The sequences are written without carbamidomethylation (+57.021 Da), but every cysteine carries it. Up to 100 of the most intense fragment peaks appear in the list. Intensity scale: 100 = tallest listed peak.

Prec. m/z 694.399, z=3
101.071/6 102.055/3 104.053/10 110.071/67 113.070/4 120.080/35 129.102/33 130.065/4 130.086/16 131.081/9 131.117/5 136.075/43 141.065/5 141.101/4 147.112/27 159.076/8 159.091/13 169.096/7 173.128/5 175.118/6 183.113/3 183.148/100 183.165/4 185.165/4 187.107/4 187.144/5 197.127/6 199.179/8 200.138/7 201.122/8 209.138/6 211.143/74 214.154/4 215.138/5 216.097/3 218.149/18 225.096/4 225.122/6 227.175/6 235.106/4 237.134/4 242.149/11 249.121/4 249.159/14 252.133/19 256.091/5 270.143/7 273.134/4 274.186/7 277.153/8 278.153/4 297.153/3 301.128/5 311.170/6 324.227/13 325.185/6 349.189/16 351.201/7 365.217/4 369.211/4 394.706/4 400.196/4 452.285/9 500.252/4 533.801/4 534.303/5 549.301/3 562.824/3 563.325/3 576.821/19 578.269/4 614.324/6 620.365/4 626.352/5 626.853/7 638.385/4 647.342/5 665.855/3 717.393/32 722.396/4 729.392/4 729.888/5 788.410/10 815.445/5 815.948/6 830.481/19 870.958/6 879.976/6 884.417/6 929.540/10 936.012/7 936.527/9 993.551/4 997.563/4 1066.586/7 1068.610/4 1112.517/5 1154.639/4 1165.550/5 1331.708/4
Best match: PLLQSVLTYHVLPATVMAK
Certainty: 99%
Bond coverage: 13 of 18
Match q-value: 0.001
Residues whose order the peaks leave open: P1-L2, S5-V6, T8-Y9, P13-A14, T15-V16
Ions assigned: y1 147.112 | y2 218.149 | y3 349.189 | y5 549.301 | y7 717.393 | y8 830.481 | y9 929.540 | y10 1066.586 | y10 2+ 533.801 | y12 2+ 665.855 | y13 2+ 722.396 | y15 2+ 815.445 | y17 2+ 936.012 | b2 211.143 | b3 324.227 | b4 452.285 | b6 638.385 | b10 2+ 576.821 | b11 2+ 626.352 | y1-H2O 129.102 | y1-NH3 130.086 | y2-H2O 200.138 | y2-NH3 201.122 | y16-NH3 2+ 870.958 | b6-H2O 620.365 | b9-H2O 997.563 | a2 183.148 | int PA-CO 141.101 | int PA 169.096 | int SV 187.107 | int LT-CO 187.144 | int LT-H2O 197.127 | int LL-CO 199.179 | int HV-CO 209.138 | int LQ-CO 214.154 | int LT 215.138 | int QS 216.097 | int LL 227.175 | int HV 237.134 | int LQ 242.149 | int PAT-H2O 252.133 | int PAT 270.143 | int YH-CO 273.134 | int YH 301.128 | int PATV 369.211 | int YHV 400.196 | int PATVM 500.252 | imm Q 101.071 | imm M 104.053 | imm H 110.071 | imm Y 136.075 | y10 2+ M+1 534.303 | b11 2+ M+1 626.853 | y15 2+ M+1 815.948

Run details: Proteins were proteolysed with trypsin. How were the spectra acquired? On Q Exactive, using HCD.